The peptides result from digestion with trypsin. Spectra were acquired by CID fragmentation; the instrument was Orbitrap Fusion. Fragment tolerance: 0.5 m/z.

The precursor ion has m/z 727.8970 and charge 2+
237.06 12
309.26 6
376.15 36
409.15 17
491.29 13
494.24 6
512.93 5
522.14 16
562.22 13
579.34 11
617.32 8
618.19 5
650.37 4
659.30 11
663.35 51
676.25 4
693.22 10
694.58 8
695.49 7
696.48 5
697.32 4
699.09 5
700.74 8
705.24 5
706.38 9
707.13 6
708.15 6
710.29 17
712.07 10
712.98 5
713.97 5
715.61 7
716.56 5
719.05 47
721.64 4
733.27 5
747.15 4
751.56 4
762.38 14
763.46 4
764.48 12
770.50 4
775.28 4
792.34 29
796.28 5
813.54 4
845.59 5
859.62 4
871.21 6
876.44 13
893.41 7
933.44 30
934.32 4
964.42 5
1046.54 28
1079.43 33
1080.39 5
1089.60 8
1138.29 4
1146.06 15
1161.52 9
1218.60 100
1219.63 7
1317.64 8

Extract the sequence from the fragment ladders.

Charge 2+ and m/z 727.8970 put the neutral mass of the precursor at 1453.779 Da.

y ions read from the C-terminal end; the starting point is water plus a proton (19.018):
y1 376.15: +357.13 = K(+229.16)
y2 491.29: +115.14 = D
y3 562.22: +70.93 = A
y4 663.35: +101.13 = T
y5 762.38: +99.03 = V
y6 876.44: +114.06 = N
y7 933.44: +57.00 = G
y8 1046.54: +113.10 = L/I
y9 1161.52: +114.98 = D
y10 1218.60: +57.08 = G
y11 1317.64: +99.04 = V
The last y ion falls 137.15 short of MH+, which corresponds to H

b ladder as read from the N-terminus, with a proton (1.007) as the base:
b2 237.06: +236.05 = possibly H + V
b4 409.15: +172.09 = possibly A + T, or D + G
b5 522.14: +112.99 = L/I
b6 579.34: +57.20 = G
b7 693.22: +113.88 = N
b8 792.34: +99.12 = V
b9 893.41: +101.07 = T
b10 964.42: +71.01 = A
b11 1079.43: +115.01 = D
Between the last b ion and the whole peptide (MH+ - H2O): 357.35 = K(+229.16)

Spectrum assigned to HVGDLGNVTADK[+229.1629] (calc. 1453.773 Da). Telling L from I takes more than these masses.

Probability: 0.99
Peak labels:
1218.60: y10
663.35: y4
719.05: p-18^2
376.15: y1
1079.43: b11
933.44: y7
792.34: b8
1046.54: y8
409.15: b4
522.14: b5
762.38: y5
562.22: y3
876.44: y6
491.29: y2
237.06: b2
579.34: b6
659.30: y11^2
693.22: b7
1161.52: y9
1317.64: y11
1219.63: y10+i
893.41: b9
494.24: a5
964.42: b10
1080.39: b11+i
676.25: b7-17
934.32: y7+i
775.28: b8-17
763.46: y5+i